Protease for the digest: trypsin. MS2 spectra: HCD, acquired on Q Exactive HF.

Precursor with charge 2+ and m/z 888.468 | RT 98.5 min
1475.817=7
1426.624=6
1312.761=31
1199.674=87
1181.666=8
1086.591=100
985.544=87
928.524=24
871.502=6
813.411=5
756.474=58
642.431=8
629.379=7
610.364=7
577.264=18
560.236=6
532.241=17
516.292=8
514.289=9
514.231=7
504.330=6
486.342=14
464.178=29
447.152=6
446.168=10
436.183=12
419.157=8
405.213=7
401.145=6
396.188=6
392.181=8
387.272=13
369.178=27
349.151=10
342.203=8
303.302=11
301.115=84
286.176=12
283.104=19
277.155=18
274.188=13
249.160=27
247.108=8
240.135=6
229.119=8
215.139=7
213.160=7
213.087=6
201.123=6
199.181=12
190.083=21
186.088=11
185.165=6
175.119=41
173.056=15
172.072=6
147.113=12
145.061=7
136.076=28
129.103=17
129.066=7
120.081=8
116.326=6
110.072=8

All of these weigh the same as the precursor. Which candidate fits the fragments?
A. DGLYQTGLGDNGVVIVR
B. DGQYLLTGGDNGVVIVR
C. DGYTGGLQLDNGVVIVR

Option: B; peptide: DGQYLLTGGDNGVVIVR.

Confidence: 0.99
Identified fragments:
- 175.119: y1
- 274.188: y2
- 387.272: y3
- 486.342: y4
- 642.431: y6
- 756.474: y7
- 871.502: y8
- 928.524: y9
- 985.544: y10
- 1086.591: y11
- 1199.674: y12
- 1312.761: y13
- 1475.817: y14
- 173.056: b2
- 301.115: b3
- 464.178: b4
- 577.264: b5
- 1181.666: y12-H2O
- 283.104: b3-H2O
- 446.168: b4-H2O
- 447.152: b4-NH3
- 560.236: b5-NH3
- 145.061: a2
- 436.183: a4
- 172.072: int(NG)
- 185.165: int(VI-CO)
- 186.088: int(GQ)
- 213.160: int(VI)
- 215.139: int(LT)
- 249.160: int(YL-CO)
- 277.155: int(YL)
- 349.151: int(GQY)
- 405.213: int(QYL)
- 136.076: imm Y